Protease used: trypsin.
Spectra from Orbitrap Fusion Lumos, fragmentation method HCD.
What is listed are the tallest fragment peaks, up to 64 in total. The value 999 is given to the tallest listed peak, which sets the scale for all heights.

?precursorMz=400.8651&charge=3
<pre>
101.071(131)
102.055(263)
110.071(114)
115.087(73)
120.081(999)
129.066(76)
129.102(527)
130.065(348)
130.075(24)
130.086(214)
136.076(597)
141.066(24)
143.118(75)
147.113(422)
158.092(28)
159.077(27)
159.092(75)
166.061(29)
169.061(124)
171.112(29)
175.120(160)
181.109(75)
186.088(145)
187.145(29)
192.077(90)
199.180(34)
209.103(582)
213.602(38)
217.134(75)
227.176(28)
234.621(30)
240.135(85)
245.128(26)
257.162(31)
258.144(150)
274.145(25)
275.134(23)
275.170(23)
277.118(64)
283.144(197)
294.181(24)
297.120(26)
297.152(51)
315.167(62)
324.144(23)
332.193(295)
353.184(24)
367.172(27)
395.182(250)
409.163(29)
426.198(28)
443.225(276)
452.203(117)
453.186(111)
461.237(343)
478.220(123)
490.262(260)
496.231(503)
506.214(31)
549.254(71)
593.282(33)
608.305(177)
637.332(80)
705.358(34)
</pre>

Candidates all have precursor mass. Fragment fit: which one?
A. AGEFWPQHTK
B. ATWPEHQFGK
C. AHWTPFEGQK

C, i.e. AHWTPFEGQK.

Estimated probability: 99%
Matched peaks:
120.081 imm. F
209.103 b2
129.102 y1-H2O
496.231 b4
147.113 y1
461.237 y4
332.193 y3
443.225 y4-H2O
102.055 imm. E
395.182 b3
130.086 y1-NH3
608.305 y5
258.144 y2-NH3
186.088 int. GQ
101.071 imm. Q
478.220 b4-H2O
110.071 imm. H
217.134 int. PF-CO
181.109 a2
159.092 imm. W
277.118 int. FE
315.167 y3-NH3
705.358 y6
593.282 b5
257.162 y2-H2O
158.092 int. GQ-CO
426.198 b7-H2O^2
245.128 int. PF
353.184 y6^2
275.170 y2
324.144 int. HW